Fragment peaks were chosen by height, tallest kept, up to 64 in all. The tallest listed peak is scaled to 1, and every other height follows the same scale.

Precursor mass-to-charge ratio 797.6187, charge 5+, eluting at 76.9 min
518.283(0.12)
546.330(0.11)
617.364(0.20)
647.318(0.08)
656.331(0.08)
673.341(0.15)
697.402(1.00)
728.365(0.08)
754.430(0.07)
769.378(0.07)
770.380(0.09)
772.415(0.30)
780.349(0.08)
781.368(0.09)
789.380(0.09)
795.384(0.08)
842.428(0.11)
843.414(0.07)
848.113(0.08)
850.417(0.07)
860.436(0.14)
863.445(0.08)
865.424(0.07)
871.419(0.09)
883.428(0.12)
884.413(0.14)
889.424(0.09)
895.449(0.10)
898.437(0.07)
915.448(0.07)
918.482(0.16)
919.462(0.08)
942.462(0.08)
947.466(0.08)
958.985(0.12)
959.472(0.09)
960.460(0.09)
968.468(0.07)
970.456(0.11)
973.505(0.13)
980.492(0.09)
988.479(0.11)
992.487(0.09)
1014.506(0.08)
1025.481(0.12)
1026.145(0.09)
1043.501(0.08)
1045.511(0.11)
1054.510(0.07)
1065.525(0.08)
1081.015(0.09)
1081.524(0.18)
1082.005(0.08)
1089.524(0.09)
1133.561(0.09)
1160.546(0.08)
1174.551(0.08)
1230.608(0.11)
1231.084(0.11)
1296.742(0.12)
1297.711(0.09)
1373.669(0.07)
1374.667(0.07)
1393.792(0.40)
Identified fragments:
y4: 518.283
y5 +E: 647.318
y7 +NV: 860.436
y8 +L: 973.505
y11 +PLL: 1296.742
y12 +P: 1393.792
y12 2+: 697.402
b5: 673.341
b6 +V: 772.415
b8 +SE: 988.479
b9 +T: 1089.524
b14 2+: 795.384
b18 2+: 1045.511
b19 2+ +A: 1081.015
y7-NH3: 843.414
b7-NH3: 842.428
b22-NH3 2+: 1231.084
b19 2+ isotope: 1081.524
Best hit: FHQFLVSETESGNISRQEAVSMIPPLLLNVEPHHK (90%)
Modified residues: none
Precursor error: +5.2 ppm
Backbone bonds with an ion: 13 of 34
Protein: RNA cytosine C(5)-methyltransferase NSUN2 (Nsun2, Q1HFZ0)
Protein positions: 145-179
Observed mass: 3983.057 Da
Order not shown by the fragments: F1-L5, S7-E8, E10-I14, S15-E18, V20-I23, P25-L27, N29-V30, P32-K35

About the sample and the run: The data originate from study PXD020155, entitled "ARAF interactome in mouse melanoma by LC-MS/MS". Sample species: Mus musculus. Digestion protease: trypsin. Acquired on Q Exactive HF-X with HCD.